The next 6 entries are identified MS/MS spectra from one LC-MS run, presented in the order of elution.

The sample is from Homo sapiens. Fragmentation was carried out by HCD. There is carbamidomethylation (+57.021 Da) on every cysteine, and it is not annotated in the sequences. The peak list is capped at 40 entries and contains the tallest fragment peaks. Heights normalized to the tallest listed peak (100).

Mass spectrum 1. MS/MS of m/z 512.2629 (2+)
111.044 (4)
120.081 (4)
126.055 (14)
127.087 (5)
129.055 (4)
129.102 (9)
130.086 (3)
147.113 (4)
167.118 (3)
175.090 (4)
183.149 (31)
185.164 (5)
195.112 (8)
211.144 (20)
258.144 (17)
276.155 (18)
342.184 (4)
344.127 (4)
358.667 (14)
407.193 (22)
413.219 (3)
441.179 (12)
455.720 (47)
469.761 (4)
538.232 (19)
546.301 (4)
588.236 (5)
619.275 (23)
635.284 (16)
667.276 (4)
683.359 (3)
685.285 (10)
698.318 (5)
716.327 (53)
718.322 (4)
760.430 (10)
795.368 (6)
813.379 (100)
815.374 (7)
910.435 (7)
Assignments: y7 at 813.379, y6 at 716.327, y8++ at 455.720, a2 at 183.149, y5 at 619.275, y7++ at 407.193, b2 at 211.144, int PPPMD at 538.232, y2 at 276.155, y2-H2O at 258.144, int PPPPMD at 635.284, y6++ at 358.667, int PPMD at 441.179, y1-H2O at 129.102, int PP at 195.112, y8 at 910.435, y7-H2O at 795.368, y6-H2O at 698.318, y1 at 147.113, int PPPMDE at 667.276, int PMD at 344.127, int PP-CO at 167.118, y1-NH3 at 130.086
Matches:
  IPPPPMDEK: 0.99

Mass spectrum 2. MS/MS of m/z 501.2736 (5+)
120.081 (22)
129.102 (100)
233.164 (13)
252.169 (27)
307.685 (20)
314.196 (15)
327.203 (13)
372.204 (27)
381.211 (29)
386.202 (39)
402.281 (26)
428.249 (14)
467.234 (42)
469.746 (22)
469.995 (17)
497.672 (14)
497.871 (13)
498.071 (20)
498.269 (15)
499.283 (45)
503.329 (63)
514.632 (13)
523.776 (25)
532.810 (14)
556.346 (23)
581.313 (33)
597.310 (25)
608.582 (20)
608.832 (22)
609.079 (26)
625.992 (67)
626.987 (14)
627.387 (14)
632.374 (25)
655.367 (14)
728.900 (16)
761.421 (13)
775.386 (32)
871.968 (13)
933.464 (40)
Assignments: y1-H2O at 129.102, y4 at 503.329, y8++ at 467.234, y8 at 933.464, b15+++ at 581.313, y6++ at 381.211, y6-H2O++ at 372.204, y4++ at 252.169, y3 at 402.281, y10++ at 597.310, y9++ at 523.776, y5 at 632.374, F immonium at 120.081, y5-H2O++ at 307.685, parent-NH3^5 isotope at 498.071, b12++ at 728.900, parent-NH3^5 2nd isotope at 498.269, parent-H2O^5 at 497.672, b11++ at 655.367, y6 at 761.421, parent-NH3^5 at 497.871
Matches:
  DKNLKPIKPM(ox)QFLGDEETVRK: 0.90

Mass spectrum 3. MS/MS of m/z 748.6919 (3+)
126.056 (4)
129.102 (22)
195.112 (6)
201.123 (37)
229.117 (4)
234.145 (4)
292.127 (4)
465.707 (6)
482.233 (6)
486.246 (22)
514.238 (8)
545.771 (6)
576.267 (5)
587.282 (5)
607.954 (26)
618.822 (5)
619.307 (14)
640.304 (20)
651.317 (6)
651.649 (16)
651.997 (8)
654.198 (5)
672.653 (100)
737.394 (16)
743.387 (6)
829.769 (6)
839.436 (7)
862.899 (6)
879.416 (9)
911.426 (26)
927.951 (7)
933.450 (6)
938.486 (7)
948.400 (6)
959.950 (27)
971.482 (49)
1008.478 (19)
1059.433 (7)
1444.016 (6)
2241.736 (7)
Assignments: y17+++ at 672.653, y8 at 971.482, a2 at 201.123, y16++ at 959.950, y15++ at 911.426, y8++ at 486.246, y1-H2O at 129.102, y16+++ at 640.304, y17++ at 1008.478, y16-CH4SO++ at 927.951, y9-H2O++ at 545.771, y14++ at 862.899, y10++ at 618.822, y2 at 234.145, b2 at 229.117
Matches:
  DIPPPPM(ox)DEKHPYYNSISK: 0.90

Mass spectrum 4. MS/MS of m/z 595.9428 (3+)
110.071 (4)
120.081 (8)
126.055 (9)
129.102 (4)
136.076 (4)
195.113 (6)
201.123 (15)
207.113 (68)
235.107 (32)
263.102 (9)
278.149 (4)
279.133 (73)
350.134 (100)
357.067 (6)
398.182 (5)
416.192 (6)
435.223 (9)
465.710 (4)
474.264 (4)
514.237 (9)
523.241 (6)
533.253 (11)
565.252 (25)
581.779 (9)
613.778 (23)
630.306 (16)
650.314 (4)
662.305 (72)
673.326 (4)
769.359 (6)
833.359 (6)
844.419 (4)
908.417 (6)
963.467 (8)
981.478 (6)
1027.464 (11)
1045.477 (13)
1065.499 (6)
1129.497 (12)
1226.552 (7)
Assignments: b3 at 350.134, y2 at 279.133, y11++ at 662.305, a2 at 207.113, b2 at 235.107, y9++ at 565.252, y10++ at 613.778, y11-CH4SO++ at 630.306, y9 at 1129.497, y9-CH4SO++ at 533.253, y10-CH4SO++ at 581.779, int FD at 263.102, F immonium at 120.081, y10 at 1226.552, y3 at 416.192, int PP at 195.113, y9-CH4SO at 1065.499, y3-H2O at 398.182, Y immonium at 136.076, y5 at 673.326, H immonium at 110.071
Matches:
  SFDIPPPPM(ox)DEKHPY: 0.99

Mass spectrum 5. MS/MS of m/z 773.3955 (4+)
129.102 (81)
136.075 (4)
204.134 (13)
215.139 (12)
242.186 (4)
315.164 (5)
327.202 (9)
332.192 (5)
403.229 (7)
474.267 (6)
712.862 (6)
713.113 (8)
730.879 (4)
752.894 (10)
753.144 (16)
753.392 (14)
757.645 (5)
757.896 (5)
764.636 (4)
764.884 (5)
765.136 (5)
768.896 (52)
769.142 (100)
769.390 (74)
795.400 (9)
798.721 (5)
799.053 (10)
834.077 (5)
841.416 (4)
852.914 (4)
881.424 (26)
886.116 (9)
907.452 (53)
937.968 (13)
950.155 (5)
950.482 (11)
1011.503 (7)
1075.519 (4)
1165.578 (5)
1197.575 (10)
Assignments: parent-NH3++++ at 769.142, parent-NH3++++ isotope at 769.390, y25+++ at 907.452, parent-H2O++++ at 768.896, y17++ at 881.424, y18++ at 937.968, a2 at 215.139, y26+++ isotope at 950.482, y22+++ isotope at 799.053, y22++ at 1197.575, int KPT at 327.202, y15++ at 795.400, y26++++ isotope at 713.113, y19++ at 1011.503, y26++++ at 712.862, y22+++ at 798.721, y26+++ at 950.155, y22-CH4SO++ at 1165.578, y23+++ at 841.416, int LK at 242.186, y14++ at 730.879, y16++ at 852.914
Matches:
  ELKPTKPM(ox)QFLGDEETVRKAMEAVAAQG: 0.90

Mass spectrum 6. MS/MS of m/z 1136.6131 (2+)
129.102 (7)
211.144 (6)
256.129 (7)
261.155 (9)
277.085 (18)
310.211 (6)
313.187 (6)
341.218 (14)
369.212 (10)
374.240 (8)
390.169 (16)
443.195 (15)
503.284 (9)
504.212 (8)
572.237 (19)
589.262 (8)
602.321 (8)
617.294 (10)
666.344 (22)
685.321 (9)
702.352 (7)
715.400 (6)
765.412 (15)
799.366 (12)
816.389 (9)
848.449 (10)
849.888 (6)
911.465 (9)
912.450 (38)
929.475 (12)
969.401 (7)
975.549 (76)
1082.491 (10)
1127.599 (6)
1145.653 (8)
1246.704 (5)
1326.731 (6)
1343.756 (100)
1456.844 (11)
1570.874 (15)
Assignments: y12 at 1343.756, y8 at 975.549, b8-NH3 at 912.450, y5 at 666.344, b5-NH3 at 572.237, int M(ox)E at 277.085, int IM(ox)E at 390.169, y6 at 765.412, y14 at 1570.874, b4-NH3 at 443.195, int LNL at 341.218, b7-NH3 at 799.366, b8 at 929.475, y13 at 1456.844, int LPTG at 369.212, y2 at 261.155, b6-NH3 at 685.321, y4 at 503.284, b8-H2O at 911.465, b7 at 816.389, int PIVYE at 602.321, int M(ox)ELN at 504.212, y10 at 1145.653, y3 at 374.240, b5 at 589.262, b6 at 702.352, y1-H2O at 129.102, int PTG at 256.129, b3 at 313.187, int LP at 211.144, int PIVYEL at 715.400, y12-NH3 at 1326.731, int PIV at 310.211, y11 at 1246.704
Matches:
  QAIM(ox)ELNLPTGIPIVYELNK: 0.99